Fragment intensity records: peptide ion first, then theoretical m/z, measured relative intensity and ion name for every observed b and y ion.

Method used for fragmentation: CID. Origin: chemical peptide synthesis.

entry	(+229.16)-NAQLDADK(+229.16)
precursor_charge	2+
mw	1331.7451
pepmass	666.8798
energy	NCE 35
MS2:
- 339.187 Th, 3 <y(4) 2+>
- 344.213 Th, 15 <b(1)>
- 376.276 Th, 100 <y(1)>
- 415.250 Th, 15 <b(2)>
- 459.758 Th, 15 <y(6) 2+>
- 491.303 Th, 9 <y(2)>
- 495.277 Th, 2 <y(7) 2+>
- 543.309 Th, 30 <b(3)>
- 562.340 Th, 77 <y(3)>
- 656.393 Th, 15 <b(4)>
- 677.367 Th, 14 <y(4)>
- 771.420 Th, 81 <b(5)>
- 790.451 Th, 18 <y(5)>
- 842.457 Th, 7 <b(6)>
- 918.509 Th, 42 <y(6)>
- 957.484 Th, 74 <b(7)>
- 989.547 Th, 16 <y(7)>

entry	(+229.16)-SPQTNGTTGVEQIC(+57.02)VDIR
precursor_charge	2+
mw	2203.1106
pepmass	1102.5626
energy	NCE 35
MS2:
- 317.202 Th, 6 <b(1)>
- 403.230 Th, 7 <y(3)>
- 414.255 Th, 3 <b(2)>
- 502.298 Th, 2 <y(4)>
- 542.314 Th, 9 <b(3)>
- 566.295 Th, 1 <y(9) 2+>
- 643.361 Th, 10 <b(4)>
- 645.330 Th, 3 <y(11) 2+>
- 662.329 Th, 24 <y(5)>
- 724.364 Th, 2 <y(13) 2+>
- 757.404 Th, 19 <b(5)>
- 775.413 Th, 17 <y(6)>
- 781.386 Th, 1 <y(14) 2+>
- 814.426 Th, 8 <b(6)>
- 903.472 Th, 36 <y(7)>
- 915.473 Th, 18 <b(7)>
- 944.465 Th, 26 <y(17) 2+>
- 1016.521 Th, 14 <b(8)>
- 1032.514 Th, 25 <y(8)>
- 1073.542 Th, 15 <b(9)>
- 1131.583 Th, 4 <y(9)>
- 1172.611 Th, 27 <b(10)>
- 1188.604 Th, 24 <y(10)>
- 1289.652 Th, 21 <y(11)>
- 1301.653 Th, 37 <b(11)>
- 1390.699 Th, 10 <y(12)>
- 1429.712 Th, 16 <b(12)>
- 1447.721 Th, 20 <y(13)>
- 1542.796 Th, 12 <b(13)>
- 1561.764 Th, 12 <y(14)>
- 1662.812 Th, 15 <y(15)>
- 1702.827 Th, 8 <b(14)>
- 1790.870 Th, 1 <y(16)>
- 1801.895 Th, 9 <b(15)>
- 1887.923 Th, 22 <y(17)>
- 1916.922 Th, 100 <b(16)>

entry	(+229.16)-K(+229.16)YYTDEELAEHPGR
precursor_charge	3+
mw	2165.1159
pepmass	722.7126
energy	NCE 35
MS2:
- 294.218 Th, 2 <b(1) 2+>
- 329.193 Th, 11 <y(3)>
- 375.749 Th, 4 <b(2) 2+>
- 457.281 Th, 11 <b(3) 2+>
- 466.252 Th, 26 <y(4)>
- 507.805 Th, 4 <b(4) 2+>
- 565.318 Th, 100 <b(5) 2+>
- 587.428 Th, 4 <b(1)>
- 595.295 Th, 11 <y(5)>
- 627.291 Th, 6 <y(11) 2+>
- 629.840 Th, 23 <b(6) 2+>
- 666.332 Th, 15 <y(6)>
- 694.361 Th, 77 <b(7) 2+>
- 708.823 Th, 8 <y(12) 2+>
- 750.491 Th, 21 <b(2)>
- 779.416 Th, 13 <y(7)>
- 786.422 Th, 34 <b(9) 2+>
- 850.943 Th, 57 <b(10) 2+>
- 908.458 Th, 8 <y(8)>
- 913.555 Th, 2 <b(3)>
- 919.472 Th, 15 <b(11) 2+>
- 996.509 Th, 9 <b(13) 2+>
- 1037.501 Th, 21 <y(9)>
- 1129.629 Th, 4 <b(5)>
- 1152.528 Th, 4 <y(10)>
- 1253.576 Th, 6 <y(11)>
- 1700.878 Th, 4 <b(10)>

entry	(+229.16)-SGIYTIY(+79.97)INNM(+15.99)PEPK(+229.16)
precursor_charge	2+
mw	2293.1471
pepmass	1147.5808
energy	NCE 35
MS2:
- 374.224 Th, 4 <b(2)>
- 376.276 Th, 16 <y(1)>
- 473.328 Th, 85 <y(2)>
- 487.308 Th, 13 <b(3)>
- 594.318 Th, 1 <y(8) 2+>
- 602.371 Th, 4 <y(3)>
- 650.371 Th, 17 <b(4)>
- 699.424 Th, 55 <y(4)>
- 715.833 Th, 5 <y(9) 2+>
- 751.419 Th, 17 <b(5)>
- 772.375 Th, 3 <y(10) 2+>
- 846.459 Th, 26 <y(5)>
- 864.503 Th, 34 <b(6)>
- 904.431 Th, 5 <y(12) 2+>
- 960.502 Th, 11 <y(6)>
- 960.973 Th, 5 <y(13) 2+>
- 989.483 Th, 7 <y(14) 2+>
- 1074.545 Th, 26 <y(7)>
- 1107.532 Th, 100 <b(7)>
- 1187.629 Th, 12 <y(8)>
- 1220.617 Th, 18 <b(8)>
- 1334.660 Th, 9 <b(9)>
- 1430.659 Th, 37 <y(9)>
- 1448.702 Th, 16 <b(10)>
- 1543.743 Th, 5 <y(10)>
- 1595.738 Th, 32 <b(11)>
- 1644.791 Th, 11 <y(11)>
- 1692.791 Th, 2 <b(12)>
- 1807.854 Th, 7 <y(12)>
- 1821.833 Th, 25 <b(13)>
- 1918.886 Th, 4 <b(14)>
- 1920.938 Th, 2 <y(13)>
- 1977.959 Th, 2 <y(14)>

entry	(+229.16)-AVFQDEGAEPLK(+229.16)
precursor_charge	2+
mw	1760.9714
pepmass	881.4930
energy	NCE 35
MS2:
- 301.207 Th, 58 <b(1)>
- 376.276 Th, 4 <y(1)>
- 400.276 Th, 81 <b(2)>
- 486.782 Th, 4 <y(7) 2+>
- 547.344 Th, 46 <b(3)>
- 586.413 Th, 12 <y(3)>
- 681.859 Th, 4 <y(10) 2+>
- 715.455 Th, 88 <y(4)>
- 731.393 Th, 12 <y(11) 2+>
- 786.492 Th, 15 <y(5)>
- 790.430 Th, 12 <b(5)>
- 843.514 Th, 65 <y(6)>
- 919.472 Th, 100 <b(6)>
- 972.556 Th, 42 <y(7)>
- 1047.531 Th, 15 <b(8)>
- 1176.573 Th, 4 <b(9)>
- 1215.642 Th, 65 <y(9)>
- 1362.710 Th, 85 <y(10)>
- 1386.710 Th, 4 <b(11)>
- 1461.779 Th, 42 <y(11)>

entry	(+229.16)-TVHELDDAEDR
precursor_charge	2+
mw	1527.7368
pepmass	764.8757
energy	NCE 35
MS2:
- 290.146 Th, 40 <y(2)>
- 430.286 Th, 20 <b(2)>
- 490.226 Th, 80 <y(4)>
- 567.345 Th, 20 <b(3)>
- 605.253 Th, 100 <y(5)>
- 677.820 Th, 20 <b(10) 2+>
- 696.388 Th, 40 <b(4)>
- 720.279 Th, 40 <y(6)>
- 833.364 Th, 20 <y(7)>
- 924.499 Th, 100 <b(6)>
- 1039.526 Th, 100 <b(7)>
- 1099.465 Th, 40 <y(9)>
- 1198.533 Th, 20 <y(10)>
- 1239.605 Th, 20 <b(9)>
- 1354.632 Th, 60 <b(10)>

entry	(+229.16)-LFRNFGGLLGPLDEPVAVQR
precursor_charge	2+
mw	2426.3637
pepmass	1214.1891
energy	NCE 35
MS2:
- 473.283 Th, 2 <y(4)>
- 490.323 Th, 2 <b(2)>
- 572.352 Th, 1 <y(5)>
- 646.424 Th, 3 <b(3)>
- 652.887 Th, 3 <b(10) 2+>
- 669.404 Th, 41 <y(6)>
- 701.414 Th, 1 <b(11) 2+>
- 760.467 Th, 2 <b(4)>
- 760.925 Th, 2 <y(15) 2+>
- 798.447 Th, 93 <y(7)>
- 815.469 Th, 12 <b(13) 2+>
- 879.991 Th, 6 <b(14) 2+>
- 891.481 Th, 2 <y(17) 2+>
- 907.535 Th, 3 <b(5)>
- 913.474 Th, 4 <y(8)>
- 928.517 Th, 2 <b(15) 2+>
- 964.557 Th, 3 <b(6)>
- 969.531 Th, 3 <y(18) 2+>
- 978.051 Th, 3 <b(16) 2+>
- 1013.570 Th, 6 <b(17) 2+>
- 1021.578 Th, 2 <b(7)>
- 1026.558 Th, 2 <y(9)>
- 1043.066 Th, 2 <y(19) 2+>
- 1063.104 Th, 2 <b(18) 2+>
- 1123.611 Th, 5 <y(10)>
- 1127.133 Th, 8 <b(19) 2+>
- 1134.662 Th, 6 <b(8)>
- 1180.632 Th, 9 <y(11)>
- 1247.746 Th, 5 <b(9)>
- 1293.716 Th, 4 <y(12)>
- 1304.768 Th, 4 <b(10)>
- 1406.800 Th, 1 <y(13)>
- 1463.822 Th, 2 <y(14)>
- 1514.905 Th, 3 <b(12)>
- 1520.843 Th, 3 <y(15)>
- 1629.931 Th, 100 <b(13)>
- 1667.911 Th, 2 <y(16)>
- 1758.974 Th, 11 <b(14)>
- 1781.954 Th, 3 <y(17)>
- 1955.095 Th, 2 <b(16)>